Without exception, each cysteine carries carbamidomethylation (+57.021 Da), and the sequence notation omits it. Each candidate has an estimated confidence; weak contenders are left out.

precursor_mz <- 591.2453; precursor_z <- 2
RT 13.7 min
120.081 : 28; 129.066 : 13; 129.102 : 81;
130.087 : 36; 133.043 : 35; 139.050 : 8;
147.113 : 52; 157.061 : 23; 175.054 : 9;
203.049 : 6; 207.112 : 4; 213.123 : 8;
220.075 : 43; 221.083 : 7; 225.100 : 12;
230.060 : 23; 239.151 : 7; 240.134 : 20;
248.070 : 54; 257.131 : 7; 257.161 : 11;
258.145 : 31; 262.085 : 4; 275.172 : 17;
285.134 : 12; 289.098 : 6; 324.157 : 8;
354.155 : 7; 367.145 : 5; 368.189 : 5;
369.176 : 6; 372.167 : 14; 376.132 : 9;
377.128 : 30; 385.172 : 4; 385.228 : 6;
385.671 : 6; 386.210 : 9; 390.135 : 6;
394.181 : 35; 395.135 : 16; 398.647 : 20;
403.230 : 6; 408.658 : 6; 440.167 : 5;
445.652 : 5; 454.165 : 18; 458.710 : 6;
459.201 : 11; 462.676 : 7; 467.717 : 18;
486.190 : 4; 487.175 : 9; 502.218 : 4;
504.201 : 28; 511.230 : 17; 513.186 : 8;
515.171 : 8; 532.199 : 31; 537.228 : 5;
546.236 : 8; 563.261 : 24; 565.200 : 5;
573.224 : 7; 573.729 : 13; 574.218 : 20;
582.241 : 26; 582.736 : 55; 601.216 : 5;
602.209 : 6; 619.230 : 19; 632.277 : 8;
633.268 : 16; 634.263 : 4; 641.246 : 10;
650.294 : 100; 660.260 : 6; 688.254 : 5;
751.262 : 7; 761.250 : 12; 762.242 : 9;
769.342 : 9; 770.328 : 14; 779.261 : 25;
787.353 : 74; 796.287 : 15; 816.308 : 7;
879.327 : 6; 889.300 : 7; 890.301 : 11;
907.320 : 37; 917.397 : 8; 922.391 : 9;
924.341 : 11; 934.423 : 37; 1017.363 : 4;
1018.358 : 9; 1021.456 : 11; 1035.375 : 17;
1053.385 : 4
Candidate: CSFHSCQQK
Certainty: very high, 99%
Also possible: n/a
Elemental formula: C47H72N16O16S2; Theoretical neutral mass: 1180.4754 Da; Precursor error: +0.6 ppm; Share of listed intensity explained: 78%; Backbone bonds with an ion: 8 of 8; Measured neutral mass: 1180.476 Da
Peak identities: [(147.113, "y1"), (275.172, "y2"), (403.230, "y3"), (563.261, "y4"), (650.294, "y5"), (787.353, "y6"), (394.181, "y6^2"), (934.423, "y7"), (467.717, "y7^2"), (1021.456, "y8"), (511.230, "y8^2"), (248.070, "b2"), (395.135, "b3"), (532.199, "b4"), (619.230, "b5"), (779.261, "b6"), (390.135, "b6^2"), (907.320, "b7"), (454.165, "b7^2"), (1035.375, "b8"), (129.102, "y1-H2O"), (130.087, "y1-NH3"), (257.161, "y2-H2O"), (258.145, "y2-NH3"), (546.236, "y4-NH3"), (632.277, "y5-H2O"), (633.268, "y5-NH3"), (769.342, "y6-H2O"), (770.328, "y6-NH3"), (385.172, "y6-H2O^2"), (385.671, "y6-NH3^2"), (917.397, "y7-NH3"), (458.710, "y7-H2O^2"), (459.201, "y7-NH3^2"), (230.060, "b2-H2O"), (377.128, "b3-H2O"), (601.216, "b5-H2O"), (761.250, "b6-H2O"), (890.301, "b7-NH3"), (445.652, "b7-NH3^2"), (1017.363, "b8-H2O"), (1018.358, "b8-NH3"), (133.043, "a1"), (220.075, "a2"), (367.145, "a3"), (504.201, "a4"), (751.262, "a6"), (879.327, "a7"), (582.241, "precursor-H2O^2"), (582.736, "precursor-NH3^2"), (225.100, "internal HS"), (285.134, "internal FH"), (289.098, "internal CQ"), (354.155, "internal SFH-H2O"), (372.167, "internal SFH"), (376.132, "internal SCQ"), (513.186, "internal HSCQ"), (120.081, "imm. F")]

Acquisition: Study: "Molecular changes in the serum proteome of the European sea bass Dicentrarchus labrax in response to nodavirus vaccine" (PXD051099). The sample material stems from Dicentrarchus labrax. Sample details: material: blood serum. Protease used: trypsin. Note that the instrument was Orbitrap Exploris 480.